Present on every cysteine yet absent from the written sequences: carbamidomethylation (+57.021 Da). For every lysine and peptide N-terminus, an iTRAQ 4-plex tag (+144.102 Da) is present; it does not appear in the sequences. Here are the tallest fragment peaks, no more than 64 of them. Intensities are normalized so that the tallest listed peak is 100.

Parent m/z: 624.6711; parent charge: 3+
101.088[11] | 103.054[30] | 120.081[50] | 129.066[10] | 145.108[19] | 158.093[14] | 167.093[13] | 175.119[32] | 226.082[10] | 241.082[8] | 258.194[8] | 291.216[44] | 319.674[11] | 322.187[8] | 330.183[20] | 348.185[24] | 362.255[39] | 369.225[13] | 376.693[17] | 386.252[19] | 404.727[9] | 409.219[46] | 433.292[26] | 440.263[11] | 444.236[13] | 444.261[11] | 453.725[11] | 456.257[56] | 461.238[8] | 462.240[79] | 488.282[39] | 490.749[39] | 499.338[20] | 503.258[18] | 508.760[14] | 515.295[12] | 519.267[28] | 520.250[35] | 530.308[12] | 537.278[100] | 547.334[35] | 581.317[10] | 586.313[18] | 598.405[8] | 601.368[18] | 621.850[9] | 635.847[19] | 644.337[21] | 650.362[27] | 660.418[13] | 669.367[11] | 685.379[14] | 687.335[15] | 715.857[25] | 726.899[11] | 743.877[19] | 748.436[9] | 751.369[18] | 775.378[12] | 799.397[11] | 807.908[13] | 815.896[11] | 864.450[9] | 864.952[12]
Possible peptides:
1. IQLVEEELDRAQER, 99%
PTMs: only the fixed ones
Calculated mass: 1870.9870 Da
Mass error: +2.4 ppm
Explained intensity: 20%
Bond coverage: 9 of 13
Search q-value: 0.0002
Precursor neutral mass: 1870.991 Da
Residues the ladder does not order: L8-D9, A11-E13
Peak assignments:
- intact tag, 145.108
- y1-NH3, 158.093
- y1, 175.119
- b1, 258.194
- y5 2+, 330.183
- b2-NH3, 369.225
- b2, 386.252
- y7 2+, 444.236
- b3, 499.338
- y4, 503.258
- y8 2+, 508.760
- b4, 598.405
- b10 2+, 685.379
- y11 2+, 687.335
- y12 2+, 743.877
- y13-NH3 2+, 799.397
- y13 2+, 807.908

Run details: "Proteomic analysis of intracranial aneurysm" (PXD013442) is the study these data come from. The sample material stems from Homo sapiens. Experimental condition: material: brain vessel tissue; groups in itraq mix: control and three intracranial aneurysm subgroups (pooled). The digest was prepared with trypsin. Spectra were acquired by HCD fragmentation; the instrument was LTQ Orbitrap.